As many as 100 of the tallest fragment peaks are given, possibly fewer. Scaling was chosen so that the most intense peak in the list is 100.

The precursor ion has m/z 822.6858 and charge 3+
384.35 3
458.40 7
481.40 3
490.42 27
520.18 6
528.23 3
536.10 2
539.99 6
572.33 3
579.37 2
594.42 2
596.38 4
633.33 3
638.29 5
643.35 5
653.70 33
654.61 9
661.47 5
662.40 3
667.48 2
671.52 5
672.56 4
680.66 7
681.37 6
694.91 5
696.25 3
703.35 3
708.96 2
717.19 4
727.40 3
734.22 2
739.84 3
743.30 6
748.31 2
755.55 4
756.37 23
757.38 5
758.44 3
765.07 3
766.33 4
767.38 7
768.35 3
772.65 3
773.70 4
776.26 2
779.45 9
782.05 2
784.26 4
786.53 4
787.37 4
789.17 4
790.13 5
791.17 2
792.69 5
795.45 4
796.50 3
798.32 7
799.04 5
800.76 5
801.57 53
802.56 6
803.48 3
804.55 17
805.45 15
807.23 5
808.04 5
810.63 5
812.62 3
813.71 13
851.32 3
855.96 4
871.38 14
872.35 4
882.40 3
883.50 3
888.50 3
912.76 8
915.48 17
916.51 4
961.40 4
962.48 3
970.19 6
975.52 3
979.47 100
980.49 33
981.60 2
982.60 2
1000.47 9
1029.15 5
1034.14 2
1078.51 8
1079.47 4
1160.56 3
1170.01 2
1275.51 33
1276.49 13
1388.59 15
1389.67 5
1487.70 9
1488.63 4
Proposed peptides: {"[Gln->pyro-Glu]-QQC[Carbamidomethyl]KDIDEC[Carbamidomethyl]DIVPDAC[Carbamidomethyl]KGGM[Oxidation]K": "near certain, 99%"}
PTMs: cyclisation to pyroglutamate on the N-terminus, carbamidomethylation on C3, carbamidomethylation on C9, carbamidomethylation on C16 and oxidation on M20
Mass error: +1.0 ppm
Bond coverage: 12 of 20
Source protein: EGF-containing fibulin-like extracellular matrix protein 1 (EFEMP1, Q12805)
Protein positions: 40-60
Protein's organism: Homo sapiens
Precursor neutral mass: 2465.036 Da
Assignments: 490.42 [y9^2], 528.23 [b4], 596.38 [y11^2], 638.29 [b10^2], 643.35 [b5], 653.70 [y12^2], 756.37 [b6], 757.38 [b6 isotope], 767.38 [y7], 768.35 [y7 isotope], 855.96 [y15^2], 871.38 [b7], 872.35 [b7 isotope], 882.40 [y8], 979.47 [y9], 980.49 [y9 isotope], 1000.47 [b8], 1034.14 [y18^2], 1078.51 [y10], 1079.47 [y10 isotope], 1275.51 [b10], 1276.49 [b10 isotope], 1388.59 [b11], 1389.67 [b11 isotope], 1487.70 [b12], 1488.63 [b12 isotope]

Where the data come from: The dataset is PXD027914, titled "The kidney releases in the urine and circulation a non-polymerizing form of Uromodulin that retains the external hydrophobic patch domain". The sample material stems from Homo sapiens. Conditions of this sample: method: Orbitrap Fusion Lumos, trypsin digest, CID. Proteolytic enzyme: trypsin. Fragmentation mode: CID. Low-resolution MS/MS; allow 0.5 m/z on fragment masses.